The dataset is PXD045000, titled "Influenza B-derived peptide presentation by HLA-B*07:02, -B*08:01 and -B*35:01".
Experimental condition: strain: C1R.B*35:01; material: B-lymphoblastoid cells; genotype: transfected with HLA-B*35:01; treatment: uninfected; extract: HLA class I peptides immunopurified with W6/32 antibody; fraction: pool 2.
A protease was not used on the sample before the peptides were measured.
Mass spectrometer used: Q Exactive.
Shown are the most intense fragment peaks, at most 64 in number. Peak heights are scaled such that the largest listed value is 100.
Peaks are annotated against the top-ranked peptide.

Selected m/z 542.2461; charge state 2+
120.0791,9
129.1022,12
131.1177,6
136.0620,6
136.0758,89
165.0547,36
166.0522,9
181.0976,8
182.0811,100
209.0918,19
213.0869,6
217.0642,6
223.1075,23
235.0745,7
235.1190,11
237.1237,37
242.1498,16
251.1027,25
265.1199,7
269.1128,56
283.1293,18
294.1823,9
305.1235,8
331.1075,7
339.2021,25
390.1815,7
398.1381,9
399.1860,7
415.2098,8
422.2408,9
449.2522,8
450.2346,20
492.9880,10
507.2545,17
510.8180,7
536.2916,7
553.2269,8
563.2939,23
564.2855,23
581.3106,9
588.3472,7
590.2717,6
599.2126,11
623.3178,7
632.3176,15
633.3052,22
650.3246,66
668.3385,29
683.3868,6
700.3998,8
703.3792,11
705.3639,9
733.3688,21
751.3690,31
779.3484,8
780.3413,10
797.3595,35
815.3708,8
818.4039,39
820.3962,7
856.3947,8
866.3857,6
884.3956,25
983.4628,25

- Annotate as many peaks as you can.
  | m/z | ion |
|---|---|
| 136.0758 | Imm-Y |
| 182.0811 | y(1) |
| 209.0918 | b(2)-NH3 |
| 217.0642 | SM(+15.99)-H2O internal |
| 235.0745 | SM(+15.99) internal |
| 242.1498 | LQ internal |
| 251.1027 | y(2)-H2O |
| 269.1128 | y(2) |
| 339.2021 | b(3) |
| 398.1381 | y(3)-H2O |
| 449.2522 | b(4)-H2O |
| 450.2346 | b(4)-NH3 |
| 507.2545 | b(5)-NH3 |
| 553.2269 | y(6)-CH4SO |
| 563.2939 | b(6)-H2O |
| 599.2126 | y(6)-H2O |
| 650.3246 | b(7)-H2O |
| 668.3385 | b(7) |
| 751.3690 | b(8)-CH4SO |
| 797.3595 | b(8)-H2O |
| 815.3708 | b(8) |
| 884.3956 | b(9)-H2O |

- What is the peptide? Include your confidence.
  1. QPLQGGSM(+15.99)SY - 99%

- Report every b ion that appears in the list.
  b3, b7 and b8.

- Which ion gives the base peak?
  Identity of m/z 182.0811: y(1) - the last residue (Y), charge 1+.

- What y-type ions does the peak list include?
  y1 and y2.

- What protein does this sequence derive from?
  H(+)/Cl(-) exchange transporter 7 (CLCN7, P51798), residues 439 to 448.